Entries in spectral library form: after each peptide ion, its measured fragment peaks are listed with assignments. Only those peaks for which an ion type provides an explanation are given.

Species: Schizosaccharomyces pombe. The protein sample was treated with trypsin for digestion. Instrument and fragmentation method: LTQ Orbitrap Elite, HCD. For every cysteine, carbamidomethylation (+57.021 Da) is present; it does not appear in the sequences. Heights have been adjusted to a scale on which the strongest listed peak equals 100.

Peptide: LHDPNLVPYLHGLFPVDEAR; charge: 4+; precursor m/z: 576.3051
(233.1296, 3%) = int(PY-CO) / (246.1558, 6%) = y2
(251.1516, 4%) = b2 / (261.1243, 5%) = int(PY)
(289.1415, 4%) = b5^2+ / (337.1685, 5%) = b6-NH3^2+
(343.6759, 8%) = y6^2+ / (345.6791, 6%) = b6^2+
(366.1767, 8%) = b3 / (374.2069, 4%) = int(PYL)
(375.2018, 3%) = y3 / (395.2174, 4%) = b7^2+
(490.2255, 7%) = y4 / (511.2650, 5%) = int(PYLH)
(570.7903, 11%) = y10^2+ / (627.3336, 7%) = y11^2+
(662.3636, 4%) = a6 / (681.3696, 4%) = int(PYLHGL)
(686.3455, 10%) = y6 / (690.3560, 47%) = b6
(735.3954, 4%) = b13^2+ / (748.3887, 3%) = y13-H2O^2+
(757.3928, 100%) = y13^2+ / (789.4307, 5%) = b7
(806.9291, 3%) = y14^2+ / (808.9226, 7%) = b14^2+
(833.4086, 5%) = y7 / (946.5005, 3%) = y8
(1003.5163, 13%) = y9 / (1140.5695, 7%) = y10
Reliability: very high

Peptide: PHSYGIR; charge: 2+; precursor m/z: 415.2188
(158.0913, 2%) = y1-NH3 / (175.1181, 5%) = y1
(207.1240, 15%) = a2 / (225.0965, 3%) = int(HS)
(235.1189, 61%) = b2 / (322.1503, 3%) = b3
(345.2228, 4%) = y3 / (357.6876, 26%) = y6-H2O^2+
(366.6922, 89%) = y6^2+ / (406.2139, 30%) = prec-H2O^2+
(508.2873, 12%) = y4 / (577.3074, 8%) = y5-H2O
(595.3193, 100%) = y5 / (732.3779, 28%) = y6
Reliability: very high

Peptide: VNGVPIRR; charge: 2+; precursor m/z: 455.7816
(175.1186, 39%) = y1 / (197.0914, 6%) = b2-NH3
(214.1183, 19%) = b2 / (253.1293, 6%) = b3-H2O
(271.1396, 67%) = b3 / (271.1808, 34%) = y4^2+
(342.2134, 21%) = a4 / (349.2268, 9%) = y6^2+
(352.1955, 4%) = b4-H2O / (367.2456, 3%) = int(PIR)
(370.2089, 15%) = b4 / (397.7340, 5%) = y7-NH3^2+
(406.2466, 36%) = y7^2+ / (446.7774, 13%) = prec-H2O^2+
(447.2703, 39%) = prec-NH3^2+ / (524.3285, 45%) = y4-NH3
(541.3552, 100%) = y4 / (680.4233, 17%) = y6-NH3
(697.4443, 14%) = y6 / (736.4460, 21%) = b7
(794.4561, 11%) = y7-NH3 / (811.4808, 5%) = y7
Reliability: very high

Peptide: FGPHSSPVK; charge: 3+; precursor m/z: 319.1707
(120.0808, 100%) = imm. F / (127.0866, 4%) = int(GP-CO)
(129.1022, 9%) = y1-H2O / (130.0863, 10%) = y1-NH3
(147.1128, 18%) = y1 / (155.0815, 3%) = int(GP)
(169.1338, 2%) = int(PV-CO) / (172.1206, 2%) = y3^2+
(177.1024, 8%) = a2 / (197.1286, 1%) = int(PV)
(205.0973, 6%) = b2 / (207.1245, 2%) = y4-NH3^2+
(220.1083, 4%) = b4^2+ / (235.1194, 4%) = int(PH)
(246.1816, 2%) = y2 / (284.1371, 1%) = b3-H2O
(292.1404, 6%) = int(GPH) / (313.1675, 2%) = prec-H2O^3+
(327.6821, 24%) = y6^2+ / (343.2338, 8%) = y3
(346.6609, 1%) = b7-H2O^2+ / (355.6656, 1%) = b7^2+
(367.2032, 3%) = y7-H2O^2+ / (376.2084, 22%) = y7^2+
(379.1713, 2%) = int(GPHS) / (395.7140, 9%) = y8-H2O^2+
(404.7192, 73%) = y8^2+ / (409.1819, 1%) = int(PHSS)
(411.2130, 1%) = a4 / (430.2659, 4%) = y4
(439.2089, 1%) = b4 / (517.2983, 13%) = y5
(595.2623, 3%) = b6-H2O / (605.3060, 1%) = int(PHSSPV)
(613.2733, 3%) = b6 / (636.3436, 1%) = y6-H2O
(654.3576, 9%) = y6
Reliability: very high

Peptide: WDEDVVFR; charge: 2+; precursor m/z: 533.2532
(159.0914, 79%) = imm. W / (175.1188, 30%) = y1
(302.1131, 19%) = b2 / (322.1865, 24%) = y2
(421.2552, 51%) = y3 / (520.3226, 33%) = y4
(524.7394, 82%) = prec-NH3^2+ / (635.3519, 42%) = y5
(746.3840, 13%) = y6-H2O / (764.3928, 81%) = y6
(879.4193, 100%) = y7
Reliability: very high